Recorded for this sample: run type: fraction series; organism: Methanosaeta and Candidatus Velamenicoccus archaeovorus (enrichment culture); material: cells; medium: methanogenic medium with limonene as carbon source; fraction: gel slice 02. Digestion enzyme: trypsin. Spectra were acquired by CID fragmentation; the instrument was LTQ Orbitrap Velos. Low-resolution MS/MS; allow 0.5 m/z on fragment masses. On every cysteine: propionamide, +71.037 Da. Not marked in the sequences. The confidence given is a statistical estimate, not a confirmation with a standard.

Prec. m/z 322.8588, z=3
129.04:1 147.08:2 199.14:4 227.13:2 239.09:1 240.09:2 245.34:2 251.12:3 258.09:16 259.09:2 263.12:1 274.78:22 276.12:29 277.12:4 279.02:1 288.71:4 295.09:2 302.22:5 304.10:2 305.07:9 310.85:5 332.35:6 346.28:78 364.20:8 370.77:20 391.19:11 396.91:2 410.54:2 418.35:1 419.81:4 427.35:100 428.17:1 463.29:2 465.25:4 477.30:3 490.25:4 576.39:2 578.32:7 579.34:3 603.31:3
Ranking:
* LIHLVDEK (very high, 99%)
Mods: none
Formula: C44H75N11O13
Theoretical neutral mass: 965.5546 Da
Matched intensity: 76%
Bond coverage: 7 of 7
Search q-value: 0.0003
Measured neutral mass: 965.555 Da
Order taken from the database: none
Peak assignments:
| m/z | ion |
|---|---|
| 147.08 | y1 |
| 199.14 | a2 |
| 258.09 | y2-H2O |
| 276.12 | y2 |
| 288.71 | b5²⁺ |
| 302.22 | y5²⁺ |
| 346.28 | b6²⁺ |
| 364.20 | b3 |
| 370.77 | y6²⁺ |
| 391.19 | y3 |
| 427.35 | y7²⁺ |
| 477.30 | b4 |
| 490.25 | y4 |
| 576.39 | b5 |
| 603.31 | y5 |